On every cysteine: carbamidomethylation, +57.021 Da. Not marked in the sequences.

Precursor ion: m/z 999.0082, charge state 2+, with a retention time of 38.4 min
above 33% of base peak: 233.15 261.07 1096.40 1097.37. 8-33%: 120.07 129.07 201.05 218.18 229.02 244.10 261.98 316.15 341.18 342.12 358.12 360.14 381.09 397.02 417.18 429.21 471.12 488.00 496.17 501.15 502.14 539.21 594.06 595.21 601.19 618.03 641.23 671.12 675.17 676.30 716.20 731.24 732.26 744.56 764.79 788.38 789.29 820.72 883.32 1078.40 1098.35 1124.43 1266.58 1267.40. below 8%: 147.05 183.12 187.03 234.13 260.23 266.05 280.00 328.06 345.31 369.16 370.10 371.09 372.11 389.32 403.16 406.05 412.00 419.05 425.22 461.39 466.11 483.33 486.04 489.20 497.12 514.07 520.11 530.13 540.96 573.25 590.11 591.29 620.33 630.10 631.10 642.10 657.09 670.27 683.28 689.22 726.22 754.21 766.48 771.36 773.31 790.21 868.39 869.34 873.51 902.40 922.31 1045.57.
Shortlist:
- FIVEELGIPMSWVDYAK, probability 99%
Modifications: none; Monoisotopic mass: 1996.0016 Da; Error: +0.1 ppm; Explained intensity: 40%; Cleavages seen: 12 of 16; From protein: Nuclear pore complex protein Nup98-Nup96 (Nup98-96, Q9VCH5); Residues: 1743-1759
Annotated peaks: y1 147.05, y2 218.18, y3 381.09, y4 496.17, y5 595.21, y7 868.39, y9 1096.40, y11 1266.58, b2 261.07, b3 360.14, b4 489.20, b6 731.24, b7 788.38, y1-H2O 129.07, y2-NH3 201.05, y9-H2O 1078.40, b4-H2O 471.12, b8-H2O 883.32, a2 233.15, y4 M+1 497.12, b6 M+1 732.26, y9 M+1 1097.37, y11 M+1 1267.40

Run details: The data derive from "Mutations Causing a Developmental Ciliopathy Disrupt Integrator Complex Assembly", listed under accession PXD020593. The study's record names Drosophila melanogaster and Homo sapiens. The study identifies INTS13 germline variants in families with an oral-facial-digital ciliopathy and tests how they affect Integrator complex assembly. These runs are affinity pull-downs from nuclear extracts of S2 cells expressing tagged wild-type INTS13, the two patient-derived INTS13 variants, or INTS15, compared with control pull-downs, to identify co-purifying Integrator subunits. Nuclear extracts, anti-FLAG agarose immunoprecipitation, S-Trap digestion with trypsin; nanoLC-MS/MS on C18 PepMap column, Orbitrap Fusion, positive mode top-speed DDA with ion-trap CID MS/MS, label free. Sample details: strain: S2. Digest: trypsin. Run on Orbitrap Fusion. Fragment m/z values are accurate only to about 0.5.